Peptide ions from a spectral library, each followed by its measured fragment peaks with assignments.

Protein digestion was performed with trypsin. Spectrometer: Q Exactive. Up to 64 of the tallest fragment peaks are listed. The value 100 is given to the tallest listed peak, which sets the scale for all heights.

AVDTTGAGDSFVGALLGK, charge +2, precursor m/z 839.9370
110.072 38
120.081 100 immonium F
129.102 75 y1-H2O
130.086 25 y1-NH3
136.076 60
143.118 63 a2
147.113 42 y1
155.082 15
159.077 10
159.092 22
169.133 14
171.113 50 b2
175.119 79
183.149 26
185.091 21
185.128 12
187.088 8
187.144 24
197.128 19
199.071 12
199.180 13
201.124 16
204.135 42 y2
211.144 20
215.139 27
217.081 32
217.135 8
227.175 12
230.115 14 int TGA
233.165 35
242.150 27 int GAL
246.156 13
249.123 8
261.160 29
286.140 26 b3
300.118 8
304.162 15
317.218 31 y3
318.181 8
343.197 16
344.197 33
362.206 16
387.189 8 b4
430.301 21 y4
456.186 12
489.241 14
558.364 43 y6
647.334 12
657.430 19 y7
661.330 24
776.350 14
777.367 11
804.500 8 y8
934.507 24
935.491 16
962.434 36
963.435 37
1063.569 30 y11
1064.592 22
1075.515 26
1134.602 15 y12
1191.625 26 y13
1204.568 13
1292.670 15 y14
ID confidence: 99%